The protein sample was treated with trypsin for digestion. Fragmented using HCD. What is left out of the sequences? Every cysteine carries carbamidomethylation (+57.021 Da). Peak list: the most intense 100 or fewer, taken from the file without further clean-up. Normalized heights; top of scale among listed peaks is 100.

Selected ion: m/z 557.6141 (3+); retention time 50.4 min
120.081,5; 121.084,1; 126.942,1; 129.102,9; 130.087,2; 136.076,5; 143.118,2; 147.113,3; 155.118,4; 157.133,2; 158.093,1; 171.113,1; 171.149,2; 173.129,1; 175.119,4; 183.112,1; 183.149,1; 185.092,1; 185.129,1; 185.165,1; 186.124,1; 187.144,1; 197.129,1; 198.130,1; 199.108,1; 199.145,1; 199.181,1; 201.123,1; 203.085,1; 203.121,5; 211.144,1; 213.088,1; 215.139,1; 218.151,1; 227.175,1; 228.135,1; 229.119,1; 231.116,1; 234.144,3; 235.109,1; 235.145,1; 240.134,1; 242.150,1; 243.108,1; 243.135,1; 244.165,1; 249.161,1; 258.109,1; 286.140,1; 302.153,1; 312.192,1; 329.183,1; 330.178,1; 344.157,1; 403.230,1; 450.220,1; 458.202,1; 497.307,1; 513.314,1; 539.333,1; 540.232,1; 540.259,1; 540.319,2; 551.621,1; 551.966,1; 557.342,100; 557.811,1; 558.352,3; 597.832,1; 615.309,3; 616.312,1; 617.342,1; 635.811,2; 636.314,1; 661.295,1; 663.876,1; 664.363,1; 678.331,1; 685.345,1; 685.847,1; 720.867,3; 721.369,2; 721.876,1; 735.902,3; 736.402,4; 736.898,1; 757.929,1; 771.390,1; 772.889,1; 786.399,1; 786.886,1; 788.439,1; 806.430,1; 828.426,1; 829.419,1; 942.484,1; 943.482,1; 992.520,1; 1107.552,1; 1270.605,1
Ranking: {"VMAVYDSVKDITDSK": "very high, 99%"}
Theoretical neutral mass: 1669.8233 Da; Precursor mass error: -1.7 ppm; Matched intensity: 20%; Cleavages seen: 10 of 14; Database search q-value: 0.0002; Measured neutral mass: 1669.820 Da
Identified fragments: 129.102 -> y1-H2O, 203.121 -> a2, 136.076 -> imm(Y), 720.867 -> y13(2+), 234.144 -> y2, 147.113 -> y1, 635.811 -> y11(2+), 721.369 -> y13(2+)+i, 130.087 -> y1-NH3, 678.331 -> y6, 685.345 -> y12(2+), 1270.605 -> y11, 231.116 -> b2, 1107.552 -> y10, 806.430 -> y7, 302.153 -> b3, 992.520 -> y9, 685.847 -> y12(2+)+i, 636.314 -> y11(2+)+i, 235.145 -> y2+i, 721.876 -> y13(2+)+2i, 661.295 -> b6-H2O, 450.220 -> y4